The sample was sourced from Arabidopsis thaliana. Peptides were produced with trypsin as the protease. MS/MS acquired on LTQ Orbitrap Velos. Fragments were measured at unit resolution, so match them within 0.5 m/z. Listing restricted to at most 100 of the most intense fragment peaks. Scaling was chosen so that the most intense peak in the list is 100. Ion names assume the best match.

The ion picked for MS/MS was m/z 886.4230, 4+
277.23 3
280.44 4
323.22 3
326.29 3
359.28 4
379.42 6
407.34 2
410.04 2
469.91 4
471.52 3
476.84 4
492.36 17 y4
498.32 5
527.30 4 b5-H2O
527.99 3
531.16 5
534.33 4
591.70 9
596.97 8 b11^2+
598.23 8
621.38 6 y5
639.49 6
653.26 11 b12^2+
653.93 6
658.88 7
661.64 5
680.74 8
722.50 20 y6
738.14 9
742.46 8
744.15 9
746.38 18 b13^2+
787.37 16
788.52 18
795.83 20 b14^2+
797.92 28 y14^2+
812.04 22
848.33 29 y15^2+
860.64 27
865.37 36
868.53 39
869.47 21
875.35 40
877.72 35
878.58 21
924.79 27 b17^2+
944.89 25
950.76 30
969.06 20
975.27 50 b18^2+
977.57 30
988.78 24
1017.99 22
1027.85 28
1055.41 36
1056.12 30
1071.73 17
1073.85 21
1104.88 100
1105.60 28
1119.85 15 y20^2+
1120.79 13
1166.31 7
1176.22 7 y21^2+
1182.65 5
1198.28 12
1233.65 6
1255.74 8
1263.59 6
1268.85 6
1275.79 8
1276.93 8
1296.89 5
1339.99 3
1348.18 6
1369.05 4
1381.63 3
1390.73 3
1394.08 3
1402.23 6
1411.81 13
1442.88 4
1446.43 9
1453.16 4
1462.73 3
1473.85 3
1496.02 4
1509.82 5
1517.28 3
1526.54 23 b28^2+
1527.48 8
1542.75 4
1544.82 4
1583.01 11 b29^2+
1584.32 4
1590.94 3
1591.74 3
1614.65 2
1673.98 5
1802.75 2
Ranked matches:
* RADDSGFQSNNLWVGSLTPETTESDLTELFGR [90%]
PTMs: none | Chemical formula: C152H232N42O56 | Theoretical neutral mass: 3541.6597 Da | Error: +0.9 ppm | Matched intensity: 22% | Precursor neutral mass: 3541.663 Da | Peptide ends: one end was not made by the enzyme | Residues whose order the peaks leave open: R1-N11, G15-L17, P19-L26, F30-R32